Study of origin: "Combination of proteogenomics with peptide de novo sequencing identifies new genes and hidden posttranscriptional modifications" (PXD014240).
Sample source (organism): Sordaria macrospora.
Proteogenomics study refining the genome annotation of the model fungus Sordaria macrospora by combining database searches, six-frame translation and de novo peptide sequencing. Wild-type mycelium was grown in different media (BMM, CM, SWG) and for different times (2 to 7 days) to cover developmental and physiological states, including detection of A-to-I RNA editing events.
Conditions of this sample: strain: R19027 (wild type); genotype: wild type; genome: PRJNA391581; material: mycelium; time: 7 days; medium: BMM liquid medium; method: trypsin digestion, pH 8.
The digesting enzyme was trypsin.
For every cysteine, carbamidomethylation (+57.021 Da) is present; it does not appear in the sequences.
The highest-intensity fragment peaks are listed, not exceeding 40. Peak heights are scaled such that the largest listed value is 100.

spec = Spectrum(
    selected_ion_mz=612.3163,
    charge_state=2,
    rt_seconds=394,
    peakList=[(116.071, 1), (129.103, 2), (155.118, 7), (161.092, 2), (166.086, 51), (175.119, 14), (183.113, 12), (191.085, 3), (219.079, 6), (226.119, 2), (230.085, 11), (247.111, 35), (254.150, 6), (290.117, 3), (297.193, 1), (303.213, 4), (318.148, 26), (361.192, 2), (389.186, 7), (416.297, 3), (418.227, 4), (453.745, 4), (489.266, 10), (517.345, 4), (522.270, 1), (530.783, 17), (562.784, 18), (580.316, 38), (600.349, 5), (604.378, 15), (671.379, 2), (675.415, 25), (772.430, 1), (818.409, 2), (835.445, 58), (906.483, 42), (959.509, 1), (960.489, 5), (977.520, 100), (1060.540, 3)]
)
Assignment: VM(ox)AACASTLKR (very high, 99%)
Modified residues: oxidation on M2 | Formula: C49H90N16O16S2 | Calculated mass: 1222.6162 Da | Intensity explained: 84% | Bonds covered: 10 of 10 | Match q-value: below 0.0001 | Species: Sordaria macrospora | Precursor neutral mass: 1222.618 Da | Residues whose order the peaks leave open: none
Assignments:
175.119 y1
183.113 b2-CH4SO
191.085 int(M(ox)A-CO)
219.079 int(M(ox)A)
247.111 b2
254.150 b3-CH4SO
290.117 int(M(ox)AA)
303.213 y2
318.148 b3
361.192 a4
389.186 b4
416.297 y3
418.227 y7²⁺
453.745 y8²⁺
489.266 y9²⁺
517.345 y4
530.783 y10-CH4SO²⁺
562.784 y10²⁺
580.316 precursor-CH4SO²⁺
604.378 y5
675.415 y6
835.445 y7
906.483 y8
959.509 y9-H2O
960.489 y9-NH3
977.520 y9